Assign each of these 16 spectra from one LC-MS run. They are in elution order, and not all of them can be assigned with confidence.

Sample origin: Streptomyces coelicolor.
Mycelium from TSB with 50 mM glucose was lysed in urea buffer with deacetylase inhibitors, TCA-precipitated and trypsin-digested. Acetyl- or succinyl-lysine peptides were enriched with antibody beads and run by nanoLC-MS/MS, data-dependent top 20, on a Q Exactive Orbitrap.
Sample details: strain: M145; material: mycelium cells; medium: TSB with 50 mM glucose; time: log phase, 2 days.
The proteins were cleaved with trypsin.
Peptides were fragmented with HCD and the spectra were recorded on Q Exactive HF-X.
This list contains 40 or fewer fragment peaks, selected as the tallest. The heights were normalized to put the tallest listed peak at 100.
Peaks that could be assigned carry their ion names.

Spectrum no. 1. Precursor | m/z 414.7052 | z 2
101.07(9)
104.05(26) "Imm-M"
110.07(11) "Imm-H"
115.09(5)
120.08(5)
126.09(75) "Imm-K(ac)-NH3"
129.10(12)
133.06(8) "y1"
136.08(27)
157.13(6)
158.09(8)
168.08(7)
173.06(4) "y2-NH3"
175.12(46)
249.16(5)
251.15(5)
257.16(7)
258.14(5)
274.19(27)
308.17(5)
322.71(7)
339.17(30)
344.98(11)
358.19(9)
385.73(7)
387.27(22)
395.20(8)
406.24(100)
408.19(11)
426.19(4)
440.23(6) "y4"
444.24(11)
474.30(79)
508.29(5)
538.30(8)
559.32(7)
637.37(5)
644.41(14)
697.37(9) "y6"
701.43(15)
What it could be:
  MSK(+42.01)HLGN (0.60)
  other (0.40)

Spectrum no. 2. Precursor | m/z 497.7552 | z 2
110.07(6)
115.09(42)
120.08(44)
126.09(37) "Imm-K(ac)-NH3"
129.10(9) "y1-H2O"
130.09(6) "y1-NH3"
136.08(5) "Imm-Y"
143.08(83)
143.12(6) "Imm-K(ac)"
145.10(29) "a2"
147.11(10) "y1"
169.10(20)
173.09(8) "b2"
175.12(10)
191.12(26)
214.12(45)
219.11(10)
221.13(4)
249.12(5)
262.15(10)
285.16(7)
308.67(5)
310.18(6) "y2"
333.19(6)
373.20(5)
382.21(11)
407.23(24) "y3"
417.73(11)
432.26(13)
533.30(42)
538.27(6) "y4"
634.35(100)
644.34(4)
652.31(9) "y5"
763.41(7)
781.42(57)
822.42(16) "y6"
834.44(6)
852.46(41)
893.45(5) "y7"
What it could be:
  TAK(+42.01)NMPYK (0.99)
Error: +0.5 ppm | Share of listed intensity explained: 22% | Protein: 4-aminobutyrate aminotransferase (gabT, O86823) | Cleavage: one end was not made by the enzyme

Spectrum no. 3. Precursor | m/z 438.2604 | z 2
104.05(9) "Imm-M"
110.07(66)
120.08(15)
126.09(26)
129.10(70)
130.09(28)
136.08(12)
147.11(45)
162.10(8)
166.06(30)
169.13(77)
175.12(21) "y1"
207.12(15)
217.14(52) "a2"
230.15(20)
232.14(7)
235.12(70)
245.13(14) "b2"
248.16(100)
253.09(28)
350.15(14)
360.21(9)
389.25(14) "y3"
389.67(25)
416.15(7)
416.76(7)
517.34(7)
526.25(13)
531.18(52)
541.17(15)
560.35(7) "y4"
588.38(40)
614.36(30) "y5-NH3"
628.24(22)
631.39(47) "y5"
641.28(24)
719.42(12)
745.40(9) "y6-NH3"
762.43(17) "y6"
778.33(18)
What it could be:
  LMAK(+43.01)TLR (0.90)
Error: +0.4 ppm | Share of listed intensity explained: 20% | Protein: Proline--tRNA ligase (proS, Q9KYR6)

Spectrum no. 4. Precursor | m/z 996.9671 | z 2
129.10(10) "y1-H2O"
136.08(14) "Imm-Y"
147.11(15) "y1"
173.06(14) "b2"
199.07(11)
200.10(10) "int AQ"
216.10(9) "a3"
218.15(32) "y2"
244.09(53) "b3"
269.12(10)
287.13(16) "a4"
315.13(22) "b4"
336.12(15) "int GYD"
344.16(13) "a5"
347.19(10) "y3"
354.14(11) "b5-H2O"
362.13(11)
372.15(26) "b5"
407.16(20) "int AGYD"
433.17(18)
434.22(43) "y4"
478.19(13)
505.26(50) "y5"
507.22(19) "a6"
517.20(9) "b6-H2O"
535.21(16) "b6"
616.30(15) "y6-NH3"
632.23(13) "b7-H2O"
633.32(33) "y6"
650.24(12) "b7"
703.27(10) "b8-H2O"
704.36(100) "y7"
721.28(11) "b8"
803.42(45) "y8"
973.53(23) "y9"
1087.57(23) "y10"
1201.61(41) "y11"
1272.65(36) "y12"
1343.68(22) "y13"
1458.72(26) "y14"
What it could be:
  N(+0.98)GAAGYDAANNK(+42.01)VAQASEAK (0.90)
Error: +0.6 ppm | Share of listed intensity explained: 93% | Protein: Oligopeptide-binding lipoprotein (SCO5477, O86572)

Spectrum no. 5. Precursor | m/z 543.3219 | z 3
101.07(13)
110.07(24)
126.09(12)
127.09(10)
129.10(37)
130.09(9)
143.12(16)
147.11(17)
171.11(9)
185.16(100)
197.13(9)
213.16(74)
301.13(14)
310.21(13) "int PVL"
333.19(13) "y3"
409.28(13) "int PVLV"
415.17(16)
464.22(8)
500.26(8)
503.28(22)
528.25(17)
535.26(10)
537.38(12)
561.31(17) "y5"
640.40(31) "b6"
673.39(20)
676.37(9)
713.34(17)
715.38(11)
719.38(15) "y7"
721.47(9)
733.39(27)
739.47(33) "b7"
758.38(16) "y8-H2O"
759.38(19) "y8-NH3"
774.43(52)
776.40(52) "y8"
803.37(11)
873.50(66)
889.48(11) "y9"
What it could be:
  TTKPVLVIGGTGK(+43.01)TGR (0.40)
  other (0.60)

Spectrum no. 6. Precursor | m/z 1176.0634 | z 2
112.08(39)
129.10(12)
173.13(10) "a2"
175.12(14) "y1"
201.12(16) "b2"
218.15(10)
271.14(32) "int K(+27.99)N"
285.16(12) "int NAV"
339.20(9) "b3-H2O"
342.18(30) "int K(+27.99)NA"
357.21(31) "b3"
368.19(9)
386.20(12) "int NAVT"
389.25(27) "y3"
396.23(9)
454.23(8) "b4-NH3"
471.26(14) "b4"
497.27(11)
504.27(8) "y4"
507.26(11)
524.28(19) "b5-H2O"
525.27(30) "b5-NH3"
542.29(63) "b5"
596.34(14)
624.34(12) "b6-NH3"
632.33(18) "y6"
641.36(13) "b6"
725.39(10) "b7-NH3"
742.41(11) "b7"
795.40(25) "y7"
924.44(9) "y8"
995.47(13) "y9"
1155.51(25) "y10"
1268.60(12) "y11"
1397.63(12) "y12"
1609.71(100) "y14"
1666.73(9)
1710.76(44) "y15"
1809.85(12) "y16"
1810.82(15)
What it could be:
  SLK(+27.99)NAVTPDEIC(+57.02)AEYGADTLR (0.90)
Error: +0.5 ppm | Share of listed intensity explained: 83% | Protein: Leucine--tRNA ligase (leuS, Q9RDL5)

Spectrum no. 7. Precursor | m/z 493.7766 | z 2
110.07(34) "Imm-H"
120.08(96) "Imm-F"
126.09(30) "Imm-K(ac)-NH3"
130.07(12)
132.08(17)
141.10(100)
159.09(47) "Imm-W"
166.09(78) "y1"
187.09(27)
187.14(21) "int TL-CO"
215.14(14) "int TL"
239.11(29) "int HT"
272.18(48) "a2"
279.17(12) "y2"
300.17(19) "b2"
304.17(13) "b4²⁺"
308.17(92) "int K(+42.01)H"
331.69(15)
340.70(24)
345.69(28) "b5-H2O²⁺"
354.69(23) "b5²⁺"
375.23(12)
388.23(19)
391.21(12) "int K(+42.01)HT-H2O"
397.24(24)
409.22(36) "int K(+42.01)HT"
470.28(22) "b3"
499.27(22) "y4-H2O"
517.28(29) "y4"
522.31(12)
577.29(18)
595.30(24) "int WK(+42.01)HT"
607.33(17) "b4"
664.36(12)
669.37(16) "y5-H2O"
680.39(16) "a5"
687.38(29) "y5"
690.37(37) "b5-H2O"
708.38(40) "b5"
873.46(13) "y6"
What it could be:
  LWK(+42.01)HTLF (0.99)
Error: +0.1 ppm | Share of listed intensity explained: 76% | Protein: Precorrin-4 C11-methyltransferase (SCO1855, Q93RX1) | Cleavage: one end was not made by the enzyme

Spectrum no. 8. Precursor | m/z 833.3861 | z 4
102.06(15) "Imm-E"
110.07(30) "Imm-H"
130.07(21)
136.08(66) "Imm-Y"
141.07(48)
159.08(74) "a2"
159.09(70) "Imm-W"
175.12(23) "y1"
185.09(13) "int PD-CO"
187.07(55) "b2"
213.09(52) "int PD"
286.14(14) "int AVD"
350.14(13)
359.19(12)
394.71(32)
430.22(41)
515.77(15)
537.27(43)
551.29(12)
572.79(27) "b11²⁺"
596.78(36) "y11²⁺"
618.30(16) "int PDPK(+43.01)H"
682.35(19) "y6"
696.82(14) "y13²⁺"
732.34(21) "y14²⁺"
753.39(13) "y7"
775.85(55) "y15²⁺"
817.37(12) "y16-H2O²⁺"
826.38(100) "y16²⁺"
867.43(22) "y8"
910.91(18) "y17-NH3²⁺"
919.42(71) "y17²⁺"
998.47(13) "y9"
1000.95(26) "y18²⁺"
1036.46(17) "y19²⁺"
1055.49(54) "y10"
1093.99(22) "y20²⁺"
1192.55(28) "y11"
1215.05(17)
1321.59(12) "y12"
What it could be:
  GEPDPK(+43.01)HVAAVDAYWTSAAEHGMNASTFTAR (0.80)
  other (0.20)

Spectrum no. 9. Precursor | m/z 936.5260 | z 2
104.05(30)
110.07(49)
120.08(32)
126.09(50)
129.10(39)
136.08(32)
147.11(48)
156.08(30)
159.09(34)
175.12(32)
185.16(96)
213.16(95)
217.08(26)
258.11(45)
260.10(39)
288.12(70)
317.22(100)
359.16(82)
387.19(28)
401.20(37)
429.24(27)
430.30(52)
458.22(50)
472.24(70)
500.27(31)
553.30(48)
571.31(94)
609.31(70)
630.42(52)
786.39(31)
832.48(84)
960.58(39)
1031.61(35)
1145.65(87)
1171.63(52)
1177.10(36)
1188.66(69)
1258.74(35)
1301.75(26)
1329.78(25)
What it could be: none found

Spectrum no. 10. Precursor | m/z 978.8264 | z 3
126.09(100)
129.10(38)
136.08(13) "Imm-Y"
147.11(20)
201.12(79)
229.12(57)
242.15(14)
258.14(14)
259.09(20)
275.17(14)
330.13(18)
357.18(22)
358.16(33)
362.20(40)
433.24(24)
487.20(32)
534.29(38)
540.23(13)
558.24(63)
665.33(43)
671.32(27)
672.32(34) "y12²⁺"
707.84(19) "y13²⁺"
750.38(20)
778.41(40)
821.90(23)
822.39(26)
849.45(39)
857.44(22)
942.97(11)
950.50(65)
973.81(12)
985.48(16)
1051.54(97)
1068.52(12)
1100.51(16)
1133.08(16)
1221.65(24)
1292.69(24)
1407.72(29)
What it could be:
  GYLGRPALSAERFTADPHGAPGSRMYR via the M+1 peak (0.60)
  other (0.40)

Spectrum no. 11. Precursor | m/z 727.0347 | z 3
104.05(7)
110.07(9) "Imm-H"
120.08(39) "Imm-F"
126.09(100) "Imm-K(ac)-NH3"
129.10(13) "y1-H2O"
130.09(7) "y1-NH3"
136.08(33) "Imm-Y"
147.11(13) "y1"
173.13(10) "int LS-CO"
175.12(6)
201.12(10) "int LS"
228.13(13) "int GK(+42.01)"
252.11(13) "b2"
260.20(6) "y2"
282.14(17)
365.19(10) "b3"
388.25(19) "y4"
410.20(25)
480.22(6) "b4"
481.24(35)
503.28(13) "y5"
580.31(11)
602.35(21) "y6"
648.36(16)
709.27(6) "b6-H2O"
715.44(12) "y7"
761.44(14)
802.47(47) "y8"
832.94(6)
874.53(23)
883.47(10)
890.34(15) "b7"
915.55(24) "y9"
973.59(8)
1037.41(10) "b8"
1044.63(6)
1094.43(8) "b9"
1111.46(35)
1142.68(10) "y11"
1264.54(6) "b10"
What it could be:
  NHIDSC(+57.02)YFGK(+42.01)LSIVN(+0.98)GAIK (0.90)
Error: +2.0 ppm | Share of listed intensity explained: 69% | Protein: Transport associated protein (SCO1903, Q9X9W9)

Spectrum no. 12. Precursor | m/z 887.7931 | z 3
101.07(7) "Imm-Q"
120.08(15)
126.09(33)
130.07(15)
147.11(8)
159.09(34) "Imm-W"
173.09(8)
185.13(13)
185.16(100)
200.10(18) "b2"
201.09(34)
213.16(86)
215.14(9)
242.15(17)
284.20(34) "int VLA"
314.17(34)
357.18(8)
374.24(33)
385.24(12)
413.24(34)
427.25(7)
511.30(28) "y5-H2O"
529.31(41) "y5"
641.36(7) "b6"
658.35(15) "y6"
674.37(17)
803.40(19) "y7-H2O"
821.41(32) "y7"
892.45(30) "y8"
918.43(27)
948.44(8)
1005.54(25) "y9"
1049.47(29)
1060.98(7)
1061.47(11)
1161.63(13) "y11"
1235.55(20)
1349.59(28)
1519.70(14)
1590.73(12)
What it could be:
  AQLTK(+27.99)AAATTQGSGWGVLAYEPLSGR (0.40)
  other (0.60)

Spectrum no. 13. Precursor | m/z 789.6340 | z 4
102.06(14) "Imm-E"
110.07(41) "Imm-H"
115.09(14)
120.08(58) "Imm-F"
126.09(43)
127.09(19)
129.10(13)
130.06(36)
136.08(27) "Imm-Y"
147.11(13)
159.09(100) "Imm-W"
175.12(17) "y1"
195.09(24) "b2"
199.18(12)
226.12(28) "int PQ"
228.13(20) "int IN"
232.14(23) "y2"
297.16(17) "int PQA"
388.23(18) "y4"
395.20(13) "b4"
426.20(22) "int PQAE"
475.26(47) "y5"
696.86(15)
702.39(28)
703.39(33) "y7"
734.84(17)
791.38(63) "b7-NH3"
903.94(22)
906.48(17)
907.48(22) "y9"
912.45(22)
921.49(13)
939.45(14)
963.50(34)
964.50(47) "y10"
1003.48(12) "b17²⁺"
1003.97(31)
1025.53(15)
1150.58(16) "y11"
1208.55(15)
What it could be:
  HGTVWINDFHPYLPQAEWGGFGK(+43.01)SGVGR (0.40)
  other (0.60)

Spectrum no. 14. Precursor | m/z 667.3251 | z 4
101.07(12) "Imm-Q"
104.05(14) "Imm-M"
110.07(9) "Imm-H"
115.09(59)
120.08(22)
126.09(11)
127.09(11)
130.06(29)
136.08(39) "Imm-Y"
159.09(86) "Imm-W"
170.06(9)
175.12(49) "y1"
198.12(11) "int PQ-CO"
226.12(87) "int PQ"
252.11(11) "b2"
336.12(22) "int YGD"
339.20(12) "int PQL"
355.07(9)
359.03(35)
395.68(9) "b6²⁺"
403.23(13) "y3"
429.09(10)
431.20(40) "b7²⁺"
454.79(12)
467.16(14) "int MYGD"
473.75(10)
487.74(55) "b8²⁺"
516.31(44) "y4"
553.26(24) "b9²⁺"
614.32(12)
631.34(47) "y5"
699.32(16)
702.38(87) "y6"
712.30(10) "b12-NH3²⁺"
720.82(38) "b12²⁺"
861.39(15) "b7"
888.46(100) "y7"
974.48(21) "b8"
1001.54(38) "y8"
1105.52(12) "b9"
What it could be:
  NHEHTK(+43.01)ALMYGDPQLWADLLDR (0.90)
Error: +0.2 ppm | Share of listed intensity explained: 79% | Protein: Uroporphyrinogen decarboxylase (hemE, O69861)

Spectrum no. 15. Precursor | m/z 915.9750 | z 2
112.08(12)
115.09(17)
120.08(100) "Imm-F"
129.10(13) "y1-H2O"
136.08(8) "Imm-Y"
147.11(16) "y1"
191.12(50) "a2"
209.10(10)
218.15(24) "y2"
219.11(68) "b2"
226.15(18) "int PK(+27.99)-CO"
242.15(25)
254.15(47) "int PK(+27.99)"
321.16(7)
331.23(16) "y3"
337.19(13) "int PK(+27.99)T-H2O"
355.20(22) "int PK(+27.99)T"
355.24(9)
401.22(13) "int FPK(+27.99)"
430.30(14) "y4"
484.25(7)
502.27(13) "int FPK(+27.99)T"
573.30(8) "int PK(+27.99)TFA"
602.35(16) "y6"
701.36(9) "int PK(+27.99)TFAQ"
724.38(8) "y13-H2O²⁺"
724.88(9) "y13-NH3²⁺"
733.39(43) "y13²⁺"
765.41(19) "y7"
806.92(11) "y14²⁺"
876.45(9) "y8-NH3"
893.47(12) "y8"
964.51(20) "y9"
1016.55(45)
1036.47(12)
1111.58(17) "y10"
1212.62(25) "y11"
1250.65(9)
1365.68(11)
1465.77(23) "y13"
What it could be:
  AFFPK(+27.99)TFAQYGDVLAK (0.90)
Error: +0.1 ppm | Share of listed intensity explained: 80% | Protein: Isocitrate dehydrogenase [NADP] (idh, Q9KZF3)

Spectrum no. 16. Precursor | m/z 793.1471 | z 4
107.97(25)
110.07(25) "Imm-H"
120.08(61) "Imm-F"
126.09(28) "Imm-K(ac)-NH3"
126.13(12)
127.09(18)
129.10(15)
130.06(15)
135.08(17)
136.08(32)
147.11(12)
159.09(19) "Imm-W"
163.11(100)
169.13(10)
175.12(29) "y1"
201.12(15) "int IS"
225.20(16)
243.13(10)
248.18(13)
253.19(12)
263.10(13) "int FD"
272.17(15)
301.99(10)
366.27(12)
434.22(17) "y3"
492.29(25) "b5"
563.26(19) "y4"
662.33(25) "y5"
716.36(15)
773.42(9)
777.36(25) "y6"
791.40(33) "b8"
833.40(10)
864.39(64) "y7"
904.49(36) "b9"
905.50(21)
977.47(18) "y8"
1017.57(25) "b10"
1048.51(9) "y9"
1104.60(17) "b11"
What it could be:
  HLAGLPSDLISPK(+42.01)WEATFDALSDVEMQR via the M+1 peak (0.90)
Share of listed intensity explained: 56% | Protein: Exopolysaccharide phosphotransferase SCO2592 (SCO2592, Q9L1I4)